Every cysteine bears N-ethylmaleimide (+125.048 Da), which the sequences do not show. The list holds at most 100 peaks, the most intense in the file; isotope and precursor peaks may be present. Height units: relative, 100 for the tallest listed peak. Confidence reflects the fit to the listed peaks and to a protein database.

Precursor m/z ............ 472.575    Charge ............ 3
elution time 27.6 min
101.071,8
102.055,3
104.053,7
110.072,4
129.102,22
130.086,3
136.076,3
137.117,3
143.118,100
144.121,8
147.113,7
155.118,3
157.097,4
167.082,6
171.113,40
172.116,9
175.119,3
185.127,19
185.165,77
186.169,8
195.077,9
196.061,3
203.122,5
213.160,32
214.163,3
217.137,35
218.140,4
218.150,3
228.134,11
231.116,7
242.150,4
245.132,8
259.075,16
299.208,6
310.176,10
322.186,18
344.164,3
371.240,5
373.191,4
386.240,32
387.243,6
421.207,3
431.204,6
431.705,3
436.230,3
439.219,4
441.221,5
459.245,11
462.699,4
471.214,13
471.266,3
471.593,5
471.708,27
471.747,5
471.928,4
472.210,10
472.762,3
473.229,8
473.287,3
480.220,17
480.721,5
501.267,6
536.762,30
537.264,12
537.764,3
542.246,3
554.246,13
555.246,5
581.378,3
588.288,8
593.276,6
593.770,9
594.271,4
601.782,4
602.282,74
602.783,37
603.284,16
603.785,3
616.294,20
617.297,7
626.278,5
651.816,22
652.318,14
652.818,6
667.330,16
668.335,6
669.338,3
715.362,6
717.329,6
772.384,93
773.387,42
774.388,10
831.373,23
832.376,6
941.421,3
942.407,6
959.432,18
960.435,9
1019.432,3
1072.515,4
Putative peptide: IVMIQNEEHHR[Label:13C(6)15N(4)]
Est. probability: 99%
Formula: C53[13C]6H96N16[15N]4O18S; Intensity explained: 49%; Bond coverage: 10 of 10
Assignments:
  101.071 Q immonium
  102.055 E immonium
  104.053 M immonium
  110.072 H immonium
  185.127 y1
  185.165 a2
  186.169 a2 M+1
  203.122 int VM-CO
  213.160 b2
  214.163 b2 M+1
  217.137 int MI-CO
  218.140 int MI-CO M+1
  231.116 int VM
  242.150 int IQ
  245.132 int MI
  322.186 y2
  373.191 int MIQ
  459.245 y3
  480.220 y7^2
  480.721 y7^2 M+1
  536.762 y8^2
  537.264 y8^2 M+1
  537.764 y8^2 M+2
  588.288 y4
  593.276 y9-H2O^2
  593.770 y9-NH3^2
  594.271 y9-NH3^2 M+1
  602.282 y9^2
  602.783 y9^2 M+1
  603.284 y9^2 M+2
  603.785 y9^2 M+3
  616.294 b10^2
  651.816 y10^2
  652.318 y10^2 M+1
  652.818 y10^2 M+2
  717.329 y5
  831.373 y6
  832.376 y6 M+1
  941.421 y7-H2O
  942.407 y7-NH3
  959.432 y7
  960.435 y7 M+1
  1072.515 y8

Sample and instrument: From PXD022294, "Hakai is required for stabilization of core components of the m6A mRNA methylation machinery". Organism: Drosophila melanogaster. Experimental condition: strain: S2R+; material: cells; silac mix: Hakai knockdown (heavy) vs lacZ control knockdown (light), forward. The proteins were cleaved with trypsin. Instrument: Q Exactive Plus (fragmentation by HCD).